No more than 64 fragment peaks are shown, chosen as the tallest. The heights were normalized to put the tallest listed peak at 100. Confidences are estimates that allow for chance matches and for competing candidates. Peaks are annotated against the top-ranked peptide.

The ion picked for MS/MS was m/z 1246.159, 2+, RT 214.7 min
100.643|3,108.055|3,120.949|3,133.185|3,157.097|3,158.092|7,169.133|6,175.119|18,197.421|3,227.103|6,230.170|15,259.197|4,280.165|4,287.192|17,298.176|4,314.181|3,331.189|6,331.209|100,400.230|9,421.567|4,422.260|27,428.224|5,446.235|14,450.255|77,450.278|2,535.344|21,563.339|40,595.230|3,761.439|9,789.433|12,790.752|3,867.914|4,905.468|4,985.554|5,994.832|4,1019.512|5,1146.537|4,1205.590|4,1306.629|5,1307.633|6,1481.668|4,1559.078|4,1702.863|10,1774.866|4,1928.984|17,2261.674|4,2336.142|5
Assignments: y1 (175.12) | y3 (331.21) | y4 (446.24) | y9 (905.47) | y10 (1019.51) | y11 (1205.59) | y12 (1306.63) | y16 (1702.86) | y18 (1928.98) | b1 (287.19) | b2 (450.26) | b3 (563.34) | b5 (789.43) | b7 (985.55) | y1-NH3 (158.09) | y3-NH3 (314.18) | y4-H2O (428.22) | a1 (259.20) | a2 (422.26) | a3 (535.34) | a5 (761.44) | internal GV (157.10) | internal PE (227.10) | internal PVT-H2O (280.17) | internal PVT (298.18) | cleaved tag (230.17) | y12 iso1 (1307.63)
Interpretation: (tmt)-GYLPEPVTVTWNSGTLTN(deam)GVR
Probability: 99%
Modifications: a TMT 6/10/11-plex tag on the N-terminus and deamidation on N18
Intensity explained: 85%
Bonds covered: 12 of 20
Precursor neutral mass: 2490.303 Da
Order taken from the database: P4-E5, P6-V7, T8-V9, S13-T17, G19-V20

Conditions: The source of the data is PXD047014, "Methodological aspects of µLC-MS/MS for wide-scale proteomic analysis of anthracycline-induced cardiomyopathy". Species of origin: Oryctolagus cuniculus. Recorded for this sample: strain: New Zealand White; material: left ventricular myocardium; tmt channels: daunorubicin-treated and saline control, 3 animals each. Digestion protease: trypsin. Setup: Q Exactive, HCD.